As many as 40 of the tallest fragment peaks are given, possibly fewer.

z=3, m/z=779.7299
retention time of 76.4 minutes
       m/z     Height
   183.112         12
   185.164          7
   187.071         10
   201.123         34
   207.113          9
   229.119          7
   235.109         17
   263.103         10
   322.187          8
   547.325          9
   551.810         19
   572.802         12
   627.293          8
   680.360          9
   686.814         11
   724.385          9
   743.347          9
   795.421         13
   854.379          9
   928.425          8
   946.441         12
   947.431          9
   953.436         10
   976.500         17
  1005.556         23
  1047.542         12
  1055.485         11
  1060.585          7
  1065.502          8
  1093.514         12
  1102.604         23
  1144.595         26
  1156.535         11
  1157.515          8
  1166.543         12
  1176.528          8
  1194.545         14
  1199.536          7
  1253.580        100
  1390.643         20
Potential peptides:
  EVASGYQHVYTPPIASVDLYK	0.90
Modifications: none
Calculated monoisotopic mass: 2336.1689 Da
Mass error: -0.4 ppm
Intensity explained: 25%
Order not shown by the fragments: E1-V2, A3-T11, P13-I14, S16-K21
What each peak is: a2+ 201.123 | y10+ 1102.604 | y9+ 1005.556 | y10++ 551.810 | y7+ 795.421 | b9-H2O+ 953.436 | b8-H2O+ 854.379 | y6+ 724.385 | b2+ 229.119

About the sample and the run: Source species: Streptococcus mutans serotype C. Sample details: material: cytoplasmic membrane; medium: Terleckyj defined medium; genotype: srtA deletion. The protease here was trypsin. Mass spectrometer used: Q Exactive HF.